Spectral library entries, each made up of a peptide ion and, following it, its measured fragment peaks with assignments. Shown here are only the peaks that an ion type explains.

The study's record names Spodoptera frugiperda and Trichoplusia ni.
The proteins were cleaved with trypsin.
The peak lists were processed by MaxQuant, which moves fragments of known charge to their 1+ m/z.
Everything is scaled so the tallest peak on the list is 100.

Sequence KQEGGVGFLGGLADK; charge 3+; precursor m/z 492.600
mz[120.081]=36 "b2-H2O(2+)"; mz[129.102]=7 "y1-H2O"; mz[130.086]=1 "y1-NH3"; mz[147.113]=3 "y1"; mz[177.102]=7 "int. GF-CO"; mz[205.098]=2 "int. GF"; mz[228.135]=9 "int. LGG"; mz[257.160]=2 "b2"; mz[262.139]=16 "y2"; mz[299.172]=3 "int. GGLA";
mz[333.177]=14 "y3"; mz[337.196]=2 "y7(2+)"; mz[386.207]=2 "b3"; mz[446.260]=3 "y4"; mz[500.247]=14 "b5"; mz[503.280]=12 "y5"; mz[560.304]=100 "y6"; mz[599.306]=8 "b6"; mz[638.325]=6 "b7-H2O"; mz[639.316]=2 "b7-NH3";
mz[656.337]=43 "b7"; mz[673.388]=34 "y7"; mz[775.410]=6 "a8"; mz[785.400]=6 "b8-H2O"; mz[786.381]=2 "b8-NH3"; mz[803.408]=53 "b8"
Match probability: 0.99

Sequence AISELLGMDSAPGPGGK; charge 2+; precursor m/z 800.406
mz[157.134]=12 "a2"; mz[185.128]=10 "b2"; mz[217.082]=11 "int. SE"; mz[254.151]=3 "b3-H2O"; mz[272.162]=3 "b3"; mz[312.154]=7 "int. ISE-H2O"; mz[330.167]=15 "int. ISE"; mz[358.209]=17 "y4"; mz[383.191]=13 "b4-H2O"; mz[401.205]=15 "b4";
mz[415.232]=3 "y5"; mz[443.251]=3 "int. ISEL"; mz[496.276]=3 "b5-H2O"; mz[512.284]=100 "y6"; mz[583.320]=8 "y7"; mz[670.350]=6 "y8"; mz[785.382]=11 "y9"; mz[916.427]=7 "y10"; mz[973.441]=51 "y11"; mz[1086.526]=22 "y12";
mz[1199.598]=3 "y13"
Match probability: 0.99

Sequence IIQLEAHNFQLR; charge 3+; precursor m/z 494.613
mz[175.119]=8 "y1"; mz[199.181]=40 "a2"; mz[227.175]=9 "b2"; mz[394.724]=3 "b7-NH3(2+)"; mz[419.224]=3 "y10(3+)"; mz[443.239]=9 "y7(2+)"; mz[507.759]=8 "y8(2+)"; mz[563.332]=8 "y4"; mz[619.327]=29 "y10-H2O(2+)"; mz[677.375]=31 "y5";
mz[684.872]=9 "y11(2+)"; mz[814.431]=60 "y6"; mz[885.470]=35 "y7"; mz[996.493]=7 "y8-H2O"; mz[1014.517]=33 "y8"; mz[1127.595]=32 "y9"; mz[1238.634]=100 "y10-NH3"; mz[1255.661]=14 "y10"
Match probability: 0.99